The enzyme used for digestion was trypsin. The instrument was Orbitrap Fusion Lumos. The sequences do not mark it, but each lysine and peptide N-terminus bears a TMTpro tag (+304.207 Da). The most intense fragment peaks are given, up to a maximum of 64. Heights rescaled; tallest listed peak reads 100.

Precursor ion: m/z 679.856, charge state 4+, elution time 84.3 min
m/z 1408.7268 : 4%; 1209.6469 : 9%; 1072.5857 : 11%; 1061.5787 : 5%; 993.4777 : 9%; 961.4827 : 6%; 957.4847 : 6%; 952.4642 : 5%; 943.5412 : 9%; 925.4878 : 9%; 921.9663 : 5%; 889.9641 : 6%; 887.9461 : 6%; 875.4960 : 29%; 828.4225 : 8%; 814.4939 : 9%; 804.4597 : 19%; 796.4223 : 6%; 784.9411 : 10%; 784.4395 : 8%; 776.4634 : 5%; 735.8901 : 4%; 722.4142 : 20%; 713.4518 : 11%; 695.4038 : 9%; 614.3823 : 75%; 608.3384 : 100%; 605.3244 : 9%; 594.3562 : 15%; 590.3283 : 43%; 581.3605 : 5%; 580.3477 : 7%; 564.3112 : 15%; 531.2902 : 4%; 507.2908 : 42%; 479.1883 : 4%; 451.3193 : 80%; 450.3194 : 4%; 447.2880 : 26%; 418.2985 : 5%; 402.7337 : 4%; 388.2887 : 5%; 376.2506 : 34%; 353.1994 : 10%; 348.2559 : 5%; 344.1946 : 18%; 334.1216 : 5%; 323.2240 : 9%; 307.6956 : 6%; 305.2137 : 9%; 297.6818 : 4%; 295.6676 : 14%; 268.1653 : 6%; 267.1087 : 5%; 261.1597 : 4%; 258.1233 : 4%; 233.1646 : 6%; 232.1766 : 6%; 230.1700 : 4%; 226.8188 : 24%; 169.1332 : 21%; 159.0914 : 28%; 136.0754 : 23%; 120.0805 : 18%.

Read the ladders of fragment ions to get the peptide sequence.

Precursor (4+) at m/z 679.856: neutral mass 2715.395 Da.

With water plus a proton (19.018) as the starting point, the y ladder from the C-terminus reads:
y1 451.3193: +432.3015 = K(+304.21)
y2 614.3823: +163.0630 = Y
y3 713.4518: +99.0695 = V
y4 814.4939: +101.0421 = T
y5 943.5412: +129.0473 = E
y6 1072.5857: +129.0445 = E
y7 1209.6469: +137.0612 = H
How far from the last y ion to MH+? 1506.76 = a gap that this step does not resolve

Start at 1.007 (a proton) and follow the b series from the N-terminus:
b1 376.2506: +375.2433 = A with the terminal +304.21
b2 507.2908: +131.0402 = M
b3 608.3384: +101.0476 = T
b5 804.4597: +196.1213 = a gap, perhaps P + V
b6 875.4960: +71.0363 = A
b7 1061.5787: +186.0827 = W

Between the cleavages of b 1061.5787 and y 1209.6469, by the precursor mass: 446.18 = a gap that this step does not resolve

So far the sequence reads AMT<gap 196.1213>AW<gap 446.18>HEETVYK, with masses in place of the unread parts.

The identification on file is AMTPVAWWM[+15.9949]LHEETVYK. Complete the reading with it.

Gap 196.1213 -> PV (196.121)
Gap 446.18 -> WM[+15.9949]L (446.199)
Its calculated mass is 2715.405 Da, and the precursor gives 2715.395.

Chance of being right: 99%
Identified fragments:
608.3384  b3
451.3193  y1
614.3823  y2
590.3283  b3-H2O
507.2908  b2
376.2506  b1
875.4960  b6
159.0914  immonium W
136.0754  immonium Y
804.4597  b5
1072.5857  y6
713.4518  y3
993.4777  b14-H2O^2+
305.2137  intact tag
1209.6469  y7
605.3244  y7^2+
943.5412  y5
814.4939  y4
828.4225  y10^2+
580.3477  a3
307.6956  y2^2+
268.1653  internal PVA
796.4223  y10-CH4SO^2+
776.4634  a5
267.1087  internal HE
1061.5787  b7
348.2559  a1
334.1216  internal WM[+15.9949]
258.1233  internal AW